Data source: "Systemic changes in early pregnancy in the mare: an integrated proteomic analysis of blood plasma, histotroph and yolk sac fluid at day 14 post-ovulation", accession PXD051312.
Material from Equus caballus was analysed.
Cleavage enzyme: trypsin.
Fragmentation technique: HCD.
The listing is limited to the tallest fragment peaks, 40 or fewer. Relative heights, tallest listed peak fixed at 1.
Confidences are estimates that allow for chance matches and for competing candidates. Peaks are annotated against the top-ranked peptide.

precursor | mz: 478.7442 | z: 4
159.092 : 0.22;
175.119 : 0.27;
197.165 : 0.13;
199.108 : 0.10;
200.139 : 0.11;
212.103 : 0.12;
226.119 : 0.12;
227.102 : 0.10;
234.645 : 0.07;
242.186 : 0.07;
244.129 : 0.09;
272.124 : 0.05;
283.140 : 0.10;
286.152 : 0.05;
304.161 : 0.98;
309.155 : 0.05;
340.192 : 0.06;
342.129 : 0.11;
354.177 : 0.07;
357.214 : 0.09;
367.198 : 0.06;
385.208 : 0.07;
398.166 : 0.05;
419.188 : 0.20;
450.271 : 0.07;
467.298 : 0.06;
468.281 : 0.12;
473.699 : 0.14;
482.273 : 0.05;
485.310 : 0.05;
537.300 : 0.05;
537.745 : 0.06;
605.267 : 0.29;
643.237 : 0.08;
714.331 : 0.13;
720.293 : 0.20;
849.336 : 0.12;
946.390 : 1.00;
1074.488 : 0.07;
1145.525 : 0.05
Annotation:
175.119 y1 +R
304.161 y2 +E
419.188 y3 +D
605.267 y4 +W
720.293 y5 +D
849.336 y6 +E
946.390 y7 +P
473.699 y7²⁺
1074.488 y8 +K
537.745 y8²⁺
1145.525 y9 +A
714.331 y12²⁺ +PNA
242.186 b2 +KI
485.310 b4 +KD
286.152 y2-H2O
467.298 b4-H2O
468.281 b4-NH3
234.645 b4-NH3²⁺
340.192 b6-NH3²⁺
199.108 int. PE-CO
200.139 int. AK
212.103 int. PN
227.102 int. PE
244.129 int. KD
283.140 int. PNA
342.129 int. PED
354.177 int. PNAA
357.214 int. IKD
398.166 int. DPNA
482.273 int. PNAAK
643.237 int. PEDWD
159.092 Imm-W
Assignment: KIKDPNAAKPEDWDER, firm
Molecular formula: C83H130N24O28 | Calculated mass: 1910.9486 Da | Precursor error: -0.5 ppm | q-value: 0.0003 | Residues whose order the peaks leave open: K1-I2, K3-D4, P5-A7